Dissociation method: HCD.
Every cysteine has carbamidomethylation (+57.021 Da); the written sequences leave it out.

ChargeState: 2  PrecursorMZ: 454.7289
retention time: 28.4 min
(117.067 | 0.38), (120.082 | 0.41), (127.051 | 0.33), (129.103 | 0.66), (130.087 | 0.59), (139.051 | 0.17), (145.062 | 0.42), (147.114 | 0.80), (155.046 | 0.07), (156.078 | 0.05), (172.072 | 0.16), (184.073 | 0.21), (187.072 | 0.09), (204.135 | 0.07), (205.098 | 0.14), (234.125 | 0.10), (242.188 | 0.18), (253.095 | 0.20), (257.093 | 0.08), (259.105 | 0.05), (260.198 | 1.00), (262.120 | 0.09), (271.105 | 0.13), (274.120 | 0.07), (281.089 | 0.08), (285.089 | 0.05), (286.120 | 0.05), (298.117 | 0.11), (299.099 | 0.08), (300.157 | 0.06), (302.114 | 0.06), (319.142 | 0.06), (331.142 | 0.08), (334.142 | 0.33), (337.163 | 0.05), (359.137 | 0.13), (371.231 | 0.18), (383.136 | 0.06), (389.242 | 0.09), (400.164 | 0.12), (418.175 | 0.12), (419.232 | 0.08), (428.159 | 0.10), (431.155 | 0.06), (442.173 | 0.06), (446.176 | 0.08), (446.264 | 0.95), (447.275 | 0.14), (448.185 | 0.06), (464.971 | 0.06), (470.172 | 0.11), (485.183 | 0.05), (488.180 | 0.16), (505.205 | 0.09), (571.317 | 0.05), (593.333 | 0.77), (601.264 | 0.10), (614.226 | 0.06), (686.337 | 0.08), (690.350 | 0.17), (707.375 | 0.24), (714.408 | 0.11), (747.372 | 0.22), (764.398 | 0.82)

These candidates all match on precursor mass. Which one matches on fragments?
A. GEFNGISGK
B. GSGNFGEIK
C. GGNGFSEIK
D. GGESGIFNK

B (GSGNFGEIK).

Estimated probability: 99%
Identified fragments: a2 117.07, imm. F 120.08, b2-H2O 127.05, y1-H2O 129.10, y1-NH3 130.09, b2 145.06, y1 147.11, GN internal 172.07, b3-H2O 184.07, GE internal 187.07, FG internal 205.10, NF-CO internal 234.13, y2-H2O 242.19, SGN internal 259.11, y2 260.20, NF internal 262.12, b4-H2O 298.12, b4-NH3 299.10, GEI internal 300.16, GNF internal 319.14, FGE internal 334.14, y3-H2O 371.23, y3 389.24, y4 446.26, NFGE internal 448.19, y5 593.33, y6-NH3 690.35, y6 707.38, y7-NH3 747.37, y7 764.40